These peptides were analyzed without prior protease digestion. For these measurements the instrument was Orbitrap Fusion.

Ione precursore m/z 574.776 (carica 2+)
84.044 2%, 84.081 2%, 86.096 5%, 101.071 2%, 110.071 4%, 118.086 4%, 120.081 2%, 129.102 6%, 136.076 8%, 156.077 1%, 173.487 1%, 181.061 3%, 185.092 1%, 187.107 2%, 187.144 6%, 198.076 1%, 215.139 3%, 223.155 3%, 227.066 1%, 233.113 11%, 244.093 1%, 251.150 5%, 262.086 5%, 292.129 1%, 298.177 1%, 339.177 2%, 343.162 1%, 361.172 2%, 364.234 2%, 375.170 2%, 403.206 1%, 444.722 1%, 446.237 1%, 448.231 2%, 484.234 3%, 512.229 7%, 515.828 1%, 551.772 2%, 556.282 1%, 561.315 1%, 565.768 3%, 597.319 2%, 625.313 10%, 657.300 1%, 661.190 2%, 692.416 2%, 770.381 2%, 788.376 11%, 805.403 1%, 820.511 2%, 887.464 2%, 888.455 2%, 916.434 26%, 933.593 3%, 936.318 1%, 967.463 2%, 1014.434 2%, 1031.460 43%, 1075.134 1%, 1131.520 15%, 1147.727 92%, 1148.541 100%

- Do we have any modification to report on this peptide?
  Yes, report oxidation on M2.

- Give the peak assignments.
  84.04,immonium Q-NH3
86.10,immonium L/I
101.07,immonium Q
110.07,immonium H
118.09,y1
136.08,immonium Y
233.11,y2
262.09,b2
343.16,y3-H2O
361.17,y3
364.23,internal LHI
375.17,b3
448.23,b4-CH4SO
484.23,a4
512.23,b4
561.32,b5-CH4SO
565.77,precursor-H2O^2
597.32,a5
625.31,b5
788.38,b6
887.46,y7
916.43,b7
967.46,b8-CH4SO
1014.43,b8-NH3
1031.46,b8
1148.54,precursor

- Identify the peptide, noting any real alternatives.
  - NM[Oxidation]LHIYQDV	99%

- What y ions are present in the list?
  y1, y2, y3 and y7.

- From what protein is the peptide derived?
  Protein PTHB1 (BBS9, Q3SYG4), residues 310 to 318.

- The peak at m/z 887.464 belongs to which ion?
  The peak at m/z 887.464 is the ion y7, which here means the last 7 residues (LHIYQDV), charge 1+.

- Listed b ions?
  b2, b3, b4, b5, b6, b7 and b8.